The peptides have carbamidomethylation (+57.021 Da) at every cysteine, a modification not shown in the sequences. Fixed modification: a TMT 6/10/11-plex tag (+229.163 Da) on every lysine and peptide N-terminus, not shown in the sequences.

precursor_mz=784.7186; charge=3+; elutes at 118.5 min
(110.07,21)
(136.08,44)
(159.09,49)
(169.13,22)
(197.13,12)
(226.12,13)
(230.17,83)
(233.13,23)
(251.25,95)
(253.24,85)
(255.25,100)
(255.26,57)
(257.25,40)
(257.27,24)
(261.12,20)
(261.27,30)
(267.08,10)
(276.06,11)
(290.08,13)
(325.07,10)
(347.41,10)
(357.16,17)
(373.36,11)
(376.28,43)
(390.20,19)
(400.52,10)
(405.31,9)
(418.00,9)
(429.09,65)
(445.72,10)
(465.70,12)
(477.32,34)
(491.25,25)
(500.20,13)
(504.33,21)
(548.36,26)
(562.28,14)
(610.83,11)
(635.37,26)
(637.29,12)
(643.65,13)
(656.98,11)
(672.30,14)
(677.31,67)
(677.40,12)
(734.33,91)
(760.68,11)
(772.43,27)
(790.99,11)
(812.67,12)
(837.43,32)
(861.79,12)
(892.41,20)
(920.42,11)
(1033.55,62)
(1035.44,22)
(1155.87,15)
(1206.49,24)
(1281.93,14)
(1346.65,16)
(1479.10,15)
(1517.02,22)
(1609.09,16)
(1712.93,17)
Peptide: CTADGWDGNIPVCEATK (confidence 99%)
Chemical formula: C94[13C]8H160N24[15N]2O33S2
Calculated mass: 2351.1292 Da
Error: +2.0 ppm
Explained intensity: 36%
Residues the ladder does not order: G8-N9, P11-V12
Ions assigned: 376.28 (y1), 477.32 (y2), 548.36 (y3), 677.40 (y4), 837.43 (y5), 1033.55 (y7), 390.20 (b1), 491.25 (b2), 562.28 (b3), 677.31 (b4), 734.33 (b5), 920.42 (b6), 1035.44 (b7), 1206.49 (b9), 357.16 (internal PVC), 159.09 (W immonium), 230.17 (intact tag)

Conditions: Organism: Cyprinodon variegatus. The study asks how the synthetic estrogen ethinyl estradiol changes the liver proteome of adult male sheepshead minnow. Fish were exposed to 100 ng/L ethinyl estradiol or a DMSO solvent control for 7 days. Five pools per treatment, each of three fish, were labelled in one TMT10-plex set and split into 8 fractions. Recorded for this sample: run type: fraction series; material: liver; sex: male; TMT mix: 5 ethinyl estradiol 100 ng/L pools and 5 solvent control (DMSO) pools; time: 7 days exposure. enzyme=trypsin. Run on LTQ Orbitrap Elite.